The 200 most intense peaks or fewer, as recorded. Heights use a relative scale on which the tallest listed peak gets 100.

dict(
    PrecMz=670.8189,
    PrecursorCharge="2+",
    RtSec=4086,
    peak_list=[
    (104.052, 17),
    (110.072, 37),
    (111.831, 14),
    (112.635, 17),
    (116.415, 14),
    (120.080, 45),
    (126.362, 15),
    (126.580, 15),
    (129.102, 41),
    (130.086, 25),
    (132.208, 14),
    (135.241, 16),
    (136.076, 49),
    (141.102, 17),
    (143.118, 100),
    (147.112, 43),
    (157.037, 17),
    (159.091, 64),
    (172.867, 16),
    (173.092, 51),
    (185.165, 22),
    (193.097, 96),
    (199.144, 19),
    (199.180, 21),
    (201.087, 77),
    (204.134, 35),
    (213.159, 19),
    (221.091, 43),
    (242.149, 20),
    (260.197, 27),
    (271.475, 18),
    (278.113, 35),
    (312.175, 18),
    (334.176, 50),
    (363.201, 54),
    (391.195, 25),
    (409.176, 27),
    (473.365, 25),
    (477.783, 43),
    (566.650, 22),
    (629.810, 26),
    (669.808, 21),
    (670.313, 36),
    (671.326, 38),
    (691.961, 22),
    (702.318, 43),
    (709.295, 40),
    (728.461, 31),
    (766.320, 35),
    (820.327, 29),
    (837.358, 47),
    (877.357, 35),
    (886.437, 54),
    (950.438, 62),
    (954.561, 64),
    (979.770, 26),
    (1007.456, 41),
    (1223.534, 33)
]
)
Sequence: [+57.0215]-YGILQNWM[+15.9949]DK
Confidence: 0.80
Marked peaks: 147.112 y_1, 409.176 y_3, 709.295 y_5, 837.358 y_6, 950.438 y_7, 221.091 b_1, 278.113 b_2, 391.195 b_3, 129.102 y_1-18, 130.086 y_1-17, 820.327 y_6-17, 886.437 y_7-64, 193.097 a_1, 363.201 a_3, 104.052 imm M, 136.076 imm Y, 159.091 imm W

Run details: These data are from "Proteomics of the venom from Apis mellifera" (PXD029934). Sample: Apis mellifera. Proteo-transcriptomic and comparative genomic study of the origin of bee venom genes across hymenopteran genomes. This dataset holds a single shotgun proteomics run of crude honeybee venom used to validate transcriptome-predicted venom proteins. The sample: material: crude venom. Protein cleavage by trypsin. Instrument = Q Exactive HF-X.